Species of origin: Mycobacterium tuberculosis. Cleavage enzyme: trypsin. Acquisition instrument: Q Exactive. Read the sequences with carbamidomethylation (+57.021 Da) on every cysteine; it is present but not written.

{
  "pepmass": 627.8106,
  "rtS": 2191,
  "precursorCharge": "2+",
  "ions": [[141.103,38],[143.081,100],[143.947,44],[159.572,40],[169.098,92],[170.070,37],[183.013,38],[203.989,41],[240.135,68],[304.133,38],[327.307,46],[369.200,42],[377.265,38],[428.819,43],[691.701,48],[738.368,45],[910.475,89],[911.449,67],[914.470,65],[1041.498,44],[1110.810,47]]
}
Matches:
- AAAMTASAEYLR, 0.90
PTMs: none
Monoisotopic mass: 1253.6074 Da
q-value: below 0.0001
From protein: Homoserine kinase (thrB, P9WKE7)
Measured neutral mass: 1253.607 Da
Marked peaks:
ion	m/z
b2	143.081
int AMT	304.133
y6	738.368
y8	910.475
y9	1041.498